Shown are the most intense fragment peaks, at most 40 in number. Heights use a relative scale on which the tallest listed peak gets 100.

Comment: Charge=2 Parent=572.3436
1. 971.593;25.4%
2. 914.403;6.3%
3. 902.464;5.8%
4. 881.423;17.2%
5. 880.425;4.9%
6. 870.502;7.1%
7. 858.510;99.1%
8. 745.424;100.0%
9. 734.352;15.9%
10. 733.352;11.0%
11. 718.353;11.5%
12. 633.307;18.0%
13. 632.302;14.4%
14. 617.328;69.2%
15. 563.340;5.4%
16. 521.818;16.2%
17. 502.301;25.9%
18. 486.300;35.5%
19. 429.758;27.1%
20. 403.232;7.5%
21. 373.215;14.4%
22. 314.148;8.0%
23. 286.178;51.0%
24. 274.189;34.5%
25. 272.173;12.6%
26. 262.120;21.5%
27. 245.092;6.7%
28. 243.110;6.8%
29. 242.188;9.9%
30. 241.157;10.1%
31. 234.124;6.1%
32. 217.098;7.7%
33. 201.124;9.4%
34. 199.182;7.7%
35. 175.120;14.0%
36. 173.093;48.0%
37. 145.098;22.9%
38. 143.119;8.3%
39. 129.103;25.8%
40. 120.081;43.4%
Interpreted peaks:
* 745.424 = y6
* 858.510 = y7
* 617.328 = y5
* 286.178 = b3
* 173.093 = b2
* 486.300 = y8²⁺
* 274.189 = y2
* 429.758 = y7²⁺
* 502.301 = y4
* 971.593 = y8
* 145.098 = a2
* 521.818 = y9²⁺
* 373.215 = y6²⁺
* 175.120 = y1
* 242.188 = int. LK
* 403.232 = y3
* 870.502 = b8
* 563.340 = precursor-H2O²⁺
Top hit: TAILKDVEVR
Posterior probability: 99%
Modified residues: none
Molecular formula: C50H90N14O16
Precursor mass error: +5.9 ppm
Explained intensity: 69%
Cleavages seen: 9 of 9
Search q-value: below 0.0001
From protein: Uncharacterized protein (C3Y92_17685, A0A4P6HQB5)
Protein positions: 124-133
Precursor neutral mass: 1142.673 Da
Residues whose order the peaks leave open: none

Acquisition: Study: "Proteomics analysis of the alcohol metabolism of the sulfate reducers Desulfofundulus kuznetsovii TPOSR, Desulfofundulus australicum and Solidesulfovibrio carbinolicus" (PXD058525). Conditions of this sample: material: cells; genotype: wild type; treatment: electron donor: methanol; dose: 20 mM; medium: sulfate basal medium with cobalt and vitamin B12; time: mid-exponential phase. Protease: trypsin. How were the spectra acquired? On Orbitrap Exploris 480, using HCD.